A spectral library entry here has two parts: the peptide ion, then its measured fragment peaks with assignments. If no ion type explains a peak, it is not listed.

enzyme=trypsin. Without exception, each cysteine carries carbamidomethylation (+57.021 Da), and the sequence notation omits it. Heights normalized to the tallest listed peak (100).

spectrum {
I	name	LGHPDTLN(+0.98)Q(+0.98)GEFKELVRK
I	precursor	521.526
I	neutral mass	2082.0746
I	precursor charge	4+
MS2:
(102.055, 37) [imm. E] (110.072, 54) [imm. H] (120.081, 64) [imm. F] (129.102, 100) [y1-H2O] (147.112, 30) [y1] (167.092, 20) [int. GH-CO] (195.088, 38) [int. GH] (213.087, 45) [int. PD]
(217.082, 36) [int. DT] (245.076, 23) [int. N(+0.98)Q(+0.98)] (308.171, 60) [b3] (314.135, 24) [int. PDT] (460.290, 32) [y7++] (515.366, 28) [y4] (553.322, 80) [y9++] (603.288, 60) [b6-H2O]
(617.843, 34) [y10++] (621.297, 73) [b6] (644.407, 66) [y5] (675.356, 91) [y11++] (772.506, 27) [y6] (888.468, 29) [y15++] (919.571, 28) [y7]
}
P(correct): 0.99